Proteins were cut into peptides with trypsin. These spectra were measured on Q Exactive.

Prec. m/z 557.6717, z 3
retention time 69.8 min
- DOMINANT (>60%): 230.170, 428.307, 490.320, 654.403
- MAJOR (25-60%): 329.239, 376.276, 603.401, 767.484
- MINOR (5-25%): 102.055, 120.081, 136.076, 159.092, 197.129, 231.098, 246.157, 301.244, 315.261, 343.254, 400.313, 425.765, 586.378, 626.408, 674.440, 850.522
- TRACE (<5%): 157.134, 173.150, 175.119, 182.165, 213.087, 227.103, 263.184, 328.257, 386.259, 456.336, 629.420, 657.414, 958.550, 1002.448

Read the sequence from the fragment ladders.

The precursor at m/z 557.6717 with charge 3+ has a neutral mass of 1669.993 Da.

y ladder from the C-terminus, baseline water + proton = 19.018:
y1 376.276: +357.258 = K(+229.16)
y2 490.320: +114.044 = N
y3 603.401: +113.081 = L/I
y4 674.440: +71.039 = A
Interval from the last y ion to the full peptide (MH+): 996.56 = an unread stretch

b series | from N-terminus | start H+ (1.007):
b1 329.239: +328.232 = V with the terminal +229.16
b2 428.307: +99.068 = V
b4 654.403: +226.096 = perhaps E + P (order unknown)
b5 767.484: +113.081 = L/I

From b 767.484, y 674.440 and the neutral mass: 230.08 = perhaps E + T (order unknown)

Sequence with mass gaps: (tmt)-VV[226.096]L[230.08]ALNK(tmt). Read L as L or I.

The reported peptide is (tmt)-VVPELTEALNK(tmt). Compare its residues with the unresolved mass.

The gap of 226.096 is PE, calculated 226.095.
The gap of 230.08 is TE, calculated 230.090.
The peptide's calculated mass is 1670.002 Da.

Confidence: almost certain, 99%
Fragment matches:
376.276,y1
490.320,y2
603.401,y3
674.440,y4
329.239,b1
428.307,b2
654.403,b4
767.484,b5
586.378,y3-NH3
657.414,y4-NH3
850.522,b6-H2O
301.244,a1
400.313,a2
626.408,a4
197.129,internal VP
213.087,internal TE-H2O
227.103,internal PE
231.098,internal TE
102.055,E immonium
230.170,whole tag